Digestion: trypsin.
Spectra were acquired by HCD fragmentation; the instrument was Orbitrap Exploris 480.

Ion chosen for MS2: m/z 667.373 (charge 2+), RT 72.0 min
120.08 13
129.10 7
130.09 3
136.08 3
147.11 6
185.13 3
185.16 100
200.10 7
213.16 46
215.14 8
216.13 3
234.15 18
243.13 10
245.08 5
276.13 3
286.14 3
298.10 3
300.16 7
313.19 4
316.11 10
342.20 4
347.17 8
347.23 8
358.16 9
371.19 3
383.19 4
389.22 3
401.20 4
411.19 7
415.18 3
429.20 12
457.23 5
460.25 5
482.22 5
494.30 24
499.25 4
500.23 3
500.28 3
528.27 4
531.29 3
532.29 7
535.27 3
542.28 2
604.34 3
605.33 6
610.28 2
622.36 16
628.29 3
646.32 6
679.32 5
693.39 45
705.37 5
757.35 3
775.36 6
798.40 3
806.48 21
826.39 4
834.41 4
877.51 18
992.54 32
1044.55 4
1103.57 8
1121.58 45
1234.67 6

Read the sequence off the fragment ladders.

Precursor at m/z 667.373 and 2+, hence neutral mass 1332.731 Da.

We read the y series from the C-terminus, starting from water plus a proton (19.018):
y1 147.11: +128.09 = K
y2 234.15: +87.04 = S
y3 347.23: +113.08 = L/I
y4 494.30: +147.07 = F
y5 622.36: +128.06 = Q
y6 693.39: +71.03 = A
y7 806.48: +113.09 = L/I
y8 877.51: +71.03 = A
y9 992.54: +115.03 = D
y10 1121.58: +129.04 = E
y11 1234.67: +113.09 = L/I
Difference between MH+ and the last y ion: 99.07 = V

b fragments, read from the N-terminus, starting with one proton (1.007):
b2 213.16: +212.15 = possibly L/I + V
b3 342.20: +129.04 = E
b4 457.23: +115.03 = D
b5 528.27: +71.04 = A

The sequence assigned to this spectrum is VLEDALAQFLSK, and its computed mass is 1332.729 Da. The mass differences alone cannot distinguish L from I.

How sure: 99%
Fragment ions: imm. F at 120.08, y1-H2O at 129.10, y1-NH3 at 130.09, y1 at 147.11, AL internal at 185.13, a2 at 185.16, AQ internal at 200.10, b2 at 213.16, LE-CO internal at 215.14, y2-H2O at 216.13, y2 at 234.15, LE internal at 243.13, ED internal at 245.08, QF internal at 276.13, EDA-H2O internal at 298.10, DAL internal at 300.16, LAQ internal at 313.19, EDA internal at 316.11, b3 at 342.20, AQF internal at 347.17, y3 at 347.23, LED internal at 358.16, DALA internal at 371.19, QFL internal at 389.22, LEDA internal at 429.20, b4 at 457.23, LAQF internal at 460.25, y4 at 494.30, b5 at 528.27, y5-H2O at 604.34, y5-NH3 at 605.33, y5 at 622.36, y6 at 693.39, y7 at 806.48, y8 at 877.51, y9 at 992.54, y10-H2O at 1103.57, y10 at 1121.58, y11 at 1234.67